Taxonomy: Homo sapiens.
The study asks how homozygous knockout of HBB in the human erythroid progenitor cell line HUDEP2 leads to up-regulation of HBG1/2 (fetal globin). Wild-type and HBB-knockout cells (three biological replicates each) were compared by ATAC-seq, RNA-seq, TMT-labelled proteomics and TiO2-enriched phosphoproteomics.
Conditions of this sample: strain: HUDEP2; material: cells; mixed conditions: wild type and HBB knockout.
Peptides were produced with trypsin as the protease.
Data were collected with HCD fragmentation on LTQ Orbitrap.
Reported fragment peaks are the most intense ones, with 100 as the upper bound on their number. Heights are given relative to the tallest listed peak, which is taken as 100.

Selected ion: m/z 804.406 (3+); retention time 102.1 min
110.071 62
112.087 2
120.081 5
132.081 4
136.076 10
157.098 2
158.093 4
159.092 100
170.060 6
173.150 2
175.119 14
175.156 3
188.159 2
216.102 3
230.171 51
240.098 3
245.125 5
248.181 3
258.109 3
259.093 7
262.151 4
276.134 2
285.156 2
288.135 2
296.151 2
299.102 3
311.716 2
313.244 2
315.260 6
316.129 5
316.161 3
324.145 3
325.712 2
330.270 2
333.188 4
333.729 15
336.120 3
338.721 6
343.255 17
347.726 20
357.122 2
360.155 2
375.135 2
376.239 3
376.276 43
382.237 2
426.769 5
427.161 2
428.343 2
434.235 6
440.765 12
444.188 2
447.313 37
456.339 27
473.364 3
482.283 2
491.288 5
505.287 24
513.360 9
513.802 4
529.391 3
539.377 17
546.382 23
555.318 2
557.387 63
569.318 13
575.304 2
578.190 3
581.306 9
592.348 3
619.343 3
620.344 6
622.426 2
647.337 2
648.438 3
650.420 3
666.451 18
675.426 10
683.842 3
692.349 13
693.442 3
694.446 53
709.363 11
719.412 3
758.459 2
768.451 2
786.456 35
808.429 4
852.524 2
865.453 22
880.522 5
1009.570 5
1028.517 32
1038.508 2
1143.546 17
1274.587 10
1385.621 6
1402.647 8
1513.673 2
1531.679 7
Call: [TMT6plex]-LLTHWEQMDYGVQFTASR
Assignment confidence: 0.99
Mods: a TMT 6/10/11-plex tag on the N-terminus
Theoretical neutral mass: 2410.1943 Da
Explained intensity: 72%
Cleavages seen: 17 of 17
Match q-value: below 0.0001
From protein: ORM1-like protein 3 (ORMDL3, Q8N138)
Organism: Homo sapiens
Order taken from the database: none
Labelled peaks: 159.092 W immonium | 557.387 b3 | 110.071 H immonium | 694.446 b4 | 230.171 whole tag | 1028.517 y9 | 456.339 b2 | 505.287 b6(2+) | 865.453 y8 | 347.726 b4(2+) | 666.451 a4 | 539.377 b3-H2O | 1143.546 y10 | 343.255 b1 | 175.119 y1 | 569.318 b7(2+) | 692.349 b9(2+) | 440.765 b5(2+) | 709.363 y6 | 1274.587 y11 | 136.076 Y immonium | 581.306 y5 | 1402.647 y12 | 1531.679 y13 | 338.721 b4-H2O(2+) | 315.260 a1 | 1385.621 y12-NH3 | 434.235 y4 | 880.522 b5 | 1009.570 b6 | 245.125 y2-NH3 | 316.129 int. WE | 120.081 F immonium | 808.429 y7 | 333.188 y3 | 158.093 y1-NH3 | 262.151 y2 | 529.391 a3 | 240.098 int. EQ-H2O | 336.120 int. DYG | 258.109 int. EQ | 324.145 int. HW | 683.842 b9-NH3(2+) | 316.161 y3-NH3 | 375.135 int. QMD | 852.524 a5 | 296.151 int. HW-CO | 285.156 int. GVQ | 1513.673 y13-H2O | 112.087 R-NH3 immonium | 444.188 int. WEQ | 428.343 a2 | 276.134 int. QF | 288.135 int. WE-CO | 157.098 int. GV